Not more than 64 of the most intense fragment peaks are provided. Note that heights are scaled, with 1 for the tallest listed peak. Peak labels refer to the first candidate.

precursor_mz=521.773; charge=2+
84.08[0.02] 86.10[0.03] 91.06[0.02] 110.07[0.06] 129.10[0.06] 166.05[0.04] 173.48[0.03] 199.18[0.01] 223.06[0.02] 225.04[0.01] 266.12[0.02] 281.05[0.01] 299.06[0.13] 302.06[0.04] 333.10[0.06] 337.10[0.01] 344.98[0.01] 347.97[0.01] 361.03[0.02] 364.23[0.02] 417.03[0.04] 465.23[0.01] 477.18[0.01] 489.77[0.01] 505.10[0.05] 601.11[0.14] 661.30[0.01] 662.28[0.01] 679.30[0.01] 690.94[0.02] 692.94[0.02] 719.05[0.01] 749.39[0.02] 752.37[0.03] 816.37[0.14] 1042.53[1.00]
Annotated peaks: y1 at 166.05, y6 at 679.30, y7 at 816.37, y8++ at 465.23, b3 at 364.23, b7 at 749.39, y6-H2O at 661.30, y6-NH3 at 662.28, y7-CH4SO at 752.37, a2 at 199.18, precursor-CH4SO++ at 489.77, precursor at 1042.53, K-NH3 immonium at 84.08, L/I immonium at 86.10, H immonium at 110.07
Call: LLHQEGAKM[Oxidation], probability 0.99
Mods: oxidation on M9
Chemical formula: C44H75N13O14S
Intensity explained: 66%
Bonds covered: 5 of 8
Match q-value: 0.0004
Protein: Catenin beta-1 (CTNNB1, P35222)
Residues: 263-271
Residues the ladder does not order: Q4-A7

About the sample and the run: The origin of the sample is Homo sapiens. Experimental condition: run type: fraction series; strain: SK-N-MC expressing HLA-A*02:01; material: cells; health: Ewing sarcoma; treatment: untreated; extract: HLA class I peptides (bb7.2 immunoprecipitation); fraction: 2. The peptides were analyzed without enzymatic digestion. These spectra were measured on Orbitrap Fusion.